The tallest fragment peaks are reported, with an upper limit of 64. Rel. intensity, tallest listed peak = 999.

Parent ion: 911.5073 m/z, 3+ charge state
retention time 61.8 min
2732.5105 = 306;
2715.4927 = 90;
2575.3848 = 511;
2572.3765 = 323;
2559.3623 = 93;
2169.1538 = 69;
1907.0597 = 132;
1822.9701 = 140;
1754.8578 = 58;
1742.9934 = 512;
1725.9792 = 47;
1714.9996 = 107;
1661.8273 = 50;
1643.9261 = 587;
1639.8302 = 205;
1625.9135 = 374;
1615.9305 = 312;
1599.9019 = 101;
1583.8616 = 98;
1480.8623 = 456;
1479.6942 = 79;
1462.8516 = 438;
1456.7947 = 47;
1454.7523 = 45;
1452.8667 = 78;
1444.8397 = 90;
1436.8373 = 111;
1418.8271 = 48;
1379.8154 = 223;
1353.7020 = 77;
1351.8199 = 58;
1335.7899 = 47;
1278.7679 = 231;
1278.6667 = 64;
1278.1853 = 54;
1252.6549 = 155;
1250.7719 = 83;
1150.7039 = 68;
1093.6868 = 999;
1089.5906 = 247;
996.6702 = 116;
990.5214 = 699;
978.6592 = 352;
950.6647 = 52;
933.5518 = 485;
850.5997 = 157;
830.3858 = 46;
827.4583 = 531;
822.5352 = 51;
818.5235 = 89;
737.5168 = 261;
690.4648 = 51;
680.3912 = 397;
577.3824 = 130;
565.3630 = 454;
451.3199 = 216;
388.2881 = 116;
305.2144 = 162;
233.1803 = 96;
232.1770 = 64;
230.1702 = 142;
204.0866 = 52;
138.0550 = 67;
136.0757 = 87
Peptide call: (+304.21)-K(+304.21)IQDGQTTYVYFDNK(+304.21)
How sure: almost certain
Modifications: a TMTpro tag on the N-terminus, a TMTpro tag on K1 and a TMTpro tag on K15
Monoisotopic mass: 2731.5003 Da
Precursor mass error: -0.1 ppm
Bonds covered: 14 of 14
Protein match: Junctional adhesion molecule C (Jam3, Q68FQ2)
Residues: 69-83
Stretches of unproven order: none
Peak annotations: {"451.32": "y1", "565.36": "y2", "680.39": "y3", "827.46": "y4", "990.52": "y5", "1089.59": "y6", "1252.65": "y7", "1353.70": "y8", "1454.75": "y9", "1639.83": "y11", "1754.86": "y12", "737.52": "b1", "850.60": "b2", "978.66": "b3", "1093.69": "b4", "1150.70": "b5", "1278.77": "b6", "1379.82": "b7", "1480.86": "b8", "1643.93": "b9", "1742.99": "b10", "1462.85": "b8-H2O", "1625.91": "b9-H2O", "1725.98": "b10-NH3", "950.66": "a3", "1250.77": "a6", "1351.82": "a7", "1452.87": "a8", "1615.93": "a9", "1715.00": "a10", "2732.51": "prec", "136.08": "immonium Y", "305.21": "intact tag"}

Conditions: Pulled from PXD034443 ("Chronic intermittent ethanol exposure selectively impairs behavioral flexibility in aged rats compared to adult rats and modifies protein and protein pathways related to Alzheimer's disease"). In terms of species, the sample is from Rattus norvegicus. Experimental condition: material: hippocampus; time: aged (70 weeks old at start); tmt mix: ethanol gavage and water gavage rats; fraction: 9. Peptides were generated by digestion with trypsin. Spectrometer: Q Exactive HF.